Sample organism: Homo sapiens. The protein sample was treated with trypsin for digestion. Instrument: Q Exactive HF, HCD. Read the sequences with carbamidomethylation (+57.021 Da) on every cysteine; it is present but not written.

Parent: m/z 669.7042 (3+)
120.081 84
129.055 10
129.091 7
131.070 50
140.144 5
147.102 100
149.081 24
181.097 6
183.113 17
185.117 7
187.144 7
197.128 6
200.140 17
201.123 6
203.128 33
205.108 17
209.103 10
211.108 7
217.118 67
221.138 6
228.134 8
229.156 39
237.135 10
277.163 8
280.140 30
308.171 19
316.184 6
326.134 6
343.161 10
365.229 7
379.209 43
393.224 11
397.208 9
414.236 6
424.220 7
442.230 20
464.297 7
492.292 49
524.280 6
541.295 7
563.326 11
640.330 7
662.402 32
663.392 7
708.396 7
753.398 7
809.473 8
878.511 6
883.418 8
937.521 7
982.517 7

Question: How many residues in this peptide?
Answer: 20 residues long.

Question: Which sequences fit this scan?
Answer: QVDVPTLTGAFGILAAHVPT
Estimated probability: 99%

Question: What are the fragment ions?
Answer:
  120.081 imm F
  200.140 a2
  211.108 b2-NH3
  217.118 y2
  228.134 b2
  280.140 AAH internal
  308.171 AHV internal
  316.184 y3
  326.134 b3-NH3
  343.161 b3
  379.209 AAHV internal
  393.224 LAAH internal
  414.236 a4
  424.220 b4-H2O
  442.230 b4
  524.280 y5
  541.295 PTLTGA internal
  640.330 b6
  708.396 y7
  878.511 y9
  982.517 b10

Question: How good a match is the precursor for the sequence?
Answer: Compared with the calculated m/z (669.7018), the error amounts to +3.5 ppm.